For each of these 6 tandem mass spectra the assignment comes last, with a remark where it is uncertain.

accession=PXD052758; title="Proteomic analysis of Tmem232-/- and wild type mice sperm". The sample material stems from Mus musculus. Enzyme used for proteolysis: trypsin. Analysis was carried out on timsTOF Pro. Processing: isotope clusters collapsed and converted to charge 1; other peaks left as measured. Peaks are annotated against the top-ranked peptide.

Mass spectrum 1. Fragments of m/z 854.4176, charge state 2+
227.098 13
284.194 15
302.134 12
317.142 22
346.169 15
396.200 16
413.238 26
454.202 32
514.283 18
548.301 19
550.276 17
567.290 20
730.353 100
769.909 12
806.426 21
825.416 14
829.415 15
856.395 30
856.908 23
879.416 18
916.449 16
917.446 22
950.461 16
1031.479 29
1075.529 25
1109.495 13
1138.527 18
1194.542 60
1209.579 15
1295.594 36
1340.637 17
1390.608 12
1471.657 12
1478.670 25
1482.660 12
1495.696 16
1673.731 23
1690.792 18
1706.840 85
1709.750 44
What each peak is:
284.194 b3
302.134 int AET
317.142 y3
413.238 b4
454.202 y4
514.283 b5
567.290 y5
730.353 y6
829.415 y7
879.416 b8
916.449 y8
1031.479 y9
1194.542 y10
1295.594 y11
1478.670 y13-NH3
1495.696 y13
Possible identities: {"VLAETYDSVYLHPNS": "99%"}
Calculated monoisotopic mass: 1706.8152 Da; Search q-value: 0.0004; Measured neutral mass: 1706.821 Da; Cleavage: one end was not made by the enzyme

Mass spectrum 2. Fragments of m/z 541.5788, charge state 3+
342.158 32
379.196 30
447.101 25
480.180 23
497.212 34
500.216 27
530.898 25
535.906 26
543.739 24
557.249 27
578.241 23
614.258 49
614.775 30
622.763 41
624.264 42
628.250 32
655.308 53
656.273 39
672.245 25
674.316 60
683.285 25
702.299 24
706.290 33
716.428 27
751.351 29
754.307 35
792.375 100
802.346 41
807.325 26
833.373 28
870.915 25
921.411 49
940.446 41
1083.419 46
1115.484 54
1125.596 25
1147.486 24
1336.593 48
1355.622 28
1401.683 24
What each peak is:
379.196 y3
535.906 prec-NH3(3+)
614.258 b11-NH3(2+)
622.763 b11(2+)
655.308 y5
792.375 y6
921.411 y7
1115.484 b10
1336.593 y11-H2O
Possible identities: {"PGNQAAYEHFETMK": "65%", "something else": "35%"}
Measured neutral mass: 1621.715 Da

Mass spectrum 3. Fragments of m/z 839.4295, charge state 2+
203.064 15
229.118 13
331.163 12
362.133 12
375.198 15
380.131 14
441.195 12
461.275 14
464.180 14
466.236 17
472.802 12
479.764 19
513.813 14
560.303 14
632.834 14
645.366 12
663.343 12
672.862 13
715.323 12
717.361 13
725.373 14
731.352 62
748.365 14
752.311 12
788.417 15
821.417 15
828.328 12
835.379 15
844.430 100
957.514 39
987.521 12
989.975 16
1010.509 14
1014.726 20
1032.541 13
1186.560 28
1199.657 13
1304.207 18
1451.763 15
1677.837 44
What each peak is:
229.118 b2
672.862 y11-H2O(2+)
725.373 y12(2+)
731.352 y6
844.430 y7
957.514 y8
1199.657 y10
Possible identities: {"VESYELILHEGNFK": "80%", "something else": "20%"}
Measured neutral mass: 1676.844 Da

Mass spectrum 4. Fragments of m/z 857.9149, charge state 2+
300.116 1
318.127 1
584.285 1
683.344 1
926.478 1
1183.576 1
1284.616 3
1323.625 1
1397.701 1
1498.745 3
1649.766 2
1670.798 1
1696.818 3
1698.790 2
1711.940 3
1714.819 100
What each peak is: no assignments
Possible identities: unknown
Measured neutral mass: 1713.815 Da

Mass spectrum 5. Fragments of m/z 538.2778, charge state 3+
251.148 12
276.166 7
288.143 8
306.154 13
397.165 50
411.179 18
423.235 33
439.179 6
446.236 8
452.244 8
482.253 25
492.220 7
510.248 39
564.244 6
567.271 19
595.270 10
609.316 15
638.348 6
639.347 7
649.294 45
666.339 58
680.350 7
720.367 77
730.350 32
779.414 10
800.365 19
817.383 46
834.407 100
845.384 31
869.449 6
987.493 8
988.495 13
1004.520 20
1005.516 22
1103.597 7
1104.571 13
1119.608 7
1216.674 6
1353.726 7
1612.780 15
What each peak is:
251.148 int HL
276.166 y2
397.165 b3
411.179 int C(+57.02)HL
423.235 y3
482.253 a4
510.248 b4
609.316 b5
638.348 a6
666.339 b6
720.367 y6
779.414 b7
817.383 y7-NH3
834.407 y7
987.493 y9-NH3
1004.520 y9
1005.516 y9 M+1
1103.597 y10
1216.674 y11
1353.726 y12
Possible identities: {"VC(+57.02)HLVGINVT(-18.01)DFTR": "55%", "VC(+57.02)HLVGINVTD(-18.01)FTR": "35%"}
Measured neutral mass: 1611.812 Da

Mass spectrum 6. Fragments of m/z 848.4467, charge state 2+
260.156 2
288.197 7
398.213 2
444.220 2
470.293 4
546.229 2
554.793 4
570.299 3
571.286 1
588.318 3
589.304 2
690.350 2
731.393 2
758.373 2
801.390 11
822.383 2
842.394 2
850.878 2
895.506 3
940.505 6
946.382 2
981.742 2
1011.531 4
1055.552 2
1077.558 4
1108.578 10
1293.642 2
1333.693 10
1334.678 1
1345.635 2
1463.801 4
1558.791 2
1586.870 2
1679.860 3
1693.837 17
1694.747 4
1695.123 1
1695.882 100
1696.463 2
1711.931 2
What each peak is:
554.793 y9(2+)
570.299 b5-H2O
571.286 b5-NH3
588.318 b5
731.393 y12(2+)
801.390 y6
895.506 b8
1011.531 y8
1108.578 y9
1333.693 y11
1695.882 prec
Possible identities: {"FSKPQPPIPWDN(+0.98)LR": "85%", "something else": "15%"}
Calculated monoisotopic mass: 1694.8780 Da; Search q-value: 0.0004; Measured neutral mass: 1694.879 Da